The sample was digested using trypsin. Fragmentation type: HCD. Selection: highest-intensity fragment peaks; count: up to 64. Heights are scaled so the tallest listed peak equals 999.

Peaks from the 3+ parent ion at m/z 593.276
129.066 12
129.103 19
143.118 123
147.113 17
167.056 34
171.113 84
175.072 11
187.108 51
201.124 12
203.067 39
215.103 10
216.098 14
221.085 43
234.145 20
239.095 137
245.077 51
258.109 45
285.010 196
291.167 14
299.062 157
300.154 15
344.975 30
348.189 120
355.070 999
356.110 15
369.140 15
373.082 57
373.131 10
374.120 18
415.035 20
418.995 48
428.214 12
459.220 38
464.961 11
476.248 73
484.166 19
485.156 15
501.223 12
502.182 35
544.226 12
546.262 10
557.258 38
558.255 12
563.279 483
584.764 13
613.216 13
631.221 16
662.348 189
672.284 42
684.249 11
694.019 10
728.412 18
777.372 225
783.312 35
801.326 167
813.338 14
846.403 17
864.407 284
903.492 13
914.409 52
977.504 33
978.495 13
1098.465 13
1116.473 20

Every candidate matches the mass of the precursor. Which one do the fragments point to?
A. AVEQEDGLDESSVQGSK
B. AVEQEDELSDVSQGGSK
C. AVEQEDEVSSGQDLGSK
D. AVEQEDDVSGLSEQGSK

AVEQEDELSDVSQGGSK (B). Count the b and y ions that match: 8 for A, 17 for B, 10 for C and 8 for D.

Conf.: 99%
Peak annotations: 147.113 y1, 234.145 y2, 291.167 y3, 348.189 y4, 476.248 y5, 563.279 y6, 662.348 y7, 777.372 y8, 864.407 y9, 171.113 b2, 300.154 b3, 428.214 b4, 557.258 b5, 672.284 b6, 801.326 b7, 914.409 b8, 1116.473 b10, 129.103 y1-H2O, 459.220 y5-NH3, 846.403 y9-H2O, 783.312 b7-H2O, 1098.465 b10-H2O, 143.118 a2, 175.072 int SD-CO, 187.108 int VS, 201.124 int LS, 203.067 int SD, 215.103 int DV, 216.098 int SQ, 245.077 int ED, 258.109 int EQ, 356.110 int EDE-H2O, 374.120 int EDE, 502.182 int EQED